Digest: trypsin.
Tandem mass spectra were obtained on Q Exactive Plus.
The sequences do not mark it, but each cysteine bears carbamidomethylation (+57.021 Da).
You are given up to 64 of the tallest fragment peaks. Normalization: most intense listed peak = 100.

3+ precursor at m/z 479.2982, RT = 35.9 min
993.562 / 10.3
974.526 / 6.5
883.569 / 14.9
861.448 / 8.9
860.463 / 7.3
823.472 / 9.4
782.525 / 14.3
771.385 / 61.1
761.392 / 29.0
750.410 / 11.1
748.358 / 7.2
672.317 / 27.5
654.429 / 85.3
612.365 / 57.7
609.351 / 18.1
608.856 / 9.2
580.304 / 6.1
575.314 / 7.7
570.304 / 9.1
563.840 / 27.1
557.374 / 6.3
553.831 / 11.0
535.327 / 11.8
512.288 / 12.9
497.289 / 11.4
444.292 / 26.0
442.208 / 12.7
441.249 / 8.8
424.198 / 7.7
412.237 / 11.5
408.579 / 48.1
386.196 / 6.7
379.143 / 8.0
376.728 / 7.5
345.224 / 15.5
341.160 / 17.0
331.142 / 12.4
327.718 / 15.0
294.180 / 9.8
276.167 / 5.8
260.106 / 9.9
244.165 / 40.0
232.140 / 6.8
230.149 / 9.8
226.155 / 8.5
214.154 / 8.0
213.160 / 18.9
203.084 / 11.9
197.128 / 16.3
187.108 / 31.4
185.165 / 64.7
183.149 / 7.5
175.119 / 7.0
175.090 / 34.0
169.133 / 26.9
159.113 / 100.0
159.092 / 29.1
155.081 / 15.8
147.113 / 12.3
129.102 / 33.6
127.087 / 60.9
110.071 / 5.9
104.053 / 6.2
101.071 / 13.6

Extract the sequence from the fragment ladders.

The precursor's neutral mass is 1434.873 Da, given m/z 479.2982 and charge 3+.

Here is the y series, read from the C-terminus and starting from water plus a proton (19.018):
y1 175.119: +156.101 = R
y2 232.140: +57.021 = G
y3 345.224: +113.084 = L/I
y4 444.292: +99.068 = V
y5 557.374: +113.082 = L/I
y6 654.429: +97.055 = P
y7 782.525: +128.096 = K
y8 883.569: +101.044 = T
Remaining mass between the last y ion and MH+: 552.31 = residues not identified by this step

These steps get as far as <gap 552.31>TKPLVLGR, leaving the gaps open. I and L are not distinguished.

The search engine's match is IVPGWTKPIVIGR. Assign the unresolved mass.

IVPGW accounts for the 552.31 gap (calc. 552.306).
Its calculated mass is 1434.871 Da, and the precursor gives 1434.873.

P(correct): 0.99
Fragment matches: 175.119 -> y1 +R, 232.140 -> y2 +G, 345.224 -> y3 +I, 444.292 -> y4 +V, 557.374 -> y5 +I, 654.429 -> y6 +P, 327.718 -> y6++, 782.525 -> y7 +K, 883.569 -> y8 +T, 535.327 -> y9++ +W, 563.840 -> y10++ +G, 612.365 -> y11++ +P, 408.579 -> y11+++, 213.160 -> b2 +IV, 185.165 -> a2, 341.160 -> internal PGW, 442.208 -> internal PGWT, 570.304 -> internal PGWTK, 159.092 -> immonium W